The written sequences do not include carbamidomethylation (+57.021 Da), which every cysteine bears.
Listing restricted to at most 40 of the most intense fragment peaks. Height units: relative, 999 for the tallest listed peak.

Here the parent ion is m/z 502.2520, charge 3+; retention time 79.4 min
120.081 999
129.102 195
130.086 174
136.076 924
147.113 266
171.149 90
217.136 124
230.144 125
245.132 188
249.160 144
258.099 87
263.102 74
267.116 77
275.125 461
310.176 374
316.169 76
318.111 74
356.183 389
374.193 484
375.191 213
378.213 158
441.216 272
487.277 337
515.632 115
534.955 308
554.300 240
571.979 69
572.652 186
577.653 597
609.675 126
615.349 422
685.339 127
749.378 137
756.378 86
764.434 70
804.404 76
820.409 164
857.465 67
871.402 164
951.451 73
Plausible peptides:
1. HHVLFDAMIMYK, probability 0.99
Formula: C70H105N17O16S2
Calculated monoisotopic mass: 1503.7367 Da
Precursor mass error: -1.7 ppm
Bonds covered: 10 of 11
Order not shown by the fragments: none
Peak assignments: y1 (147.11), y2 (310.18), y3 (441.22), y4 (554.30), y5 (685.34), y6 (756.38), y7 (871.40), b2 (275.13), b3 (374.19), b4 (487.28), b6 (749.38), b6^2 (375.19), b7 (820.41), b8 (951.45), y1-H2O (129.10), y1-NH3 (130.09), b3-H2O (356.18), internal-MI-CO (217.14), internal-MI (245.13), internal-FD (263.10), internal-AMI (316.17), internal-DAM (318.11), immonium F (120.08), immonium Y (136.08)

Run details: The protease here was trypsin. Spectra from Orbitrap Exploris 480, fragmentation method HCD.